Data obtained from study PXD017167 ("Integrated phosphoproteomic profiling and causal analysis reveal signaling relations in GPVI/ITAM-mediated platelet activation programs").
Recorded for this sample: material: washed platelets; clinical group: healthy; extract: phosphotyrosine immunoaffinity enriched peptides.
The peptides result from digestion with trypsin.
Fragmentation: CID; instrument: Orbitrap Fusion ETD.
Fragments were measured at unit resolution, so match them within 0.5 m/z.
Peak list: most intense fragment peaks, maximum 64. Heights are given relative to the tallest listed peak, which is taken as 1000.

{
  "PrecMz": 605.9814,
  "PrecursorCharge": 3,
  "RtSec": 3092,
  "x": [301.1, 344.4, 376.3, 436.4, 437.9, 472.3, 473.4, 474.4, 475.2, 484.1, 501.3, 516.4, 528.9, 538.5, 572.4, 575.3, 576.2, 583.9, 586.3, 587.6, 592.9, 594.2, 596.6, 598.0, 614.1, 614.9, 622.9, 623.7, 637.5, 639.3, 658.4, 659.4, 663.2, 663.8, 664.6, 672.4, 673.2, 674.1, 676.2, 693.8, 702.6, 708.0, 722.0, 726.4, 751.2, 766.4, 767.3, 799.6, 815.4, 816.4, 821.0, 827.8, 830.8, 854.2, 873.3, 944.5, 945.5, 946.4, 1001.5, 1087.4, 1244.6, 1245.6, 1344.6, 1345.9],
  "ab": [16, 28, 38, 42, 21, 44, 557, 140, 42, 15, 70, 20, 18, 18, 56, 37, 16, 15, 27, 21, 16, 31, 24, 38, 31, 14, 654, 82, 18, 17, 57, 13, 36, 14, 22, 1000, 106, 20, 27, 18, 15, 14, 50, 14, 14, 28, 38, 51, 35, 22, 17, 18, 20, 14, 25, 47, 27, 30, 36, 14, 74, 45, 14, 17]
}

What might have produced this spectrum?
(+229.16)-AELGSQEGY(+79.97)VPK(+229.16)
Probability correct: 99%
Alternatives: none

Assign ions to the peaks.
376.3,y1
473.4,y2
474.4,y2 isotope
572.4,y3
622.9,b9++
672.4,b10++
944.5,b7
945.5,b7 isotope
1244.6,b9
1245.6,b9 isotope

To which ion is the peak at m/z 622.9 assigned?
The signal at m/z 622.9 is annotated b9++: the first 9 residues (AELGSQEGY), charge 2+.

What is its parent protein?
GRB2-related adapter protein 2 (GRAP2, O75791), residues 37 to 48.

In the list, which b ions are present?
b7, b9 and b10.

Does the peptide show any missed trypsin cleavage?
Missed cleavages: none.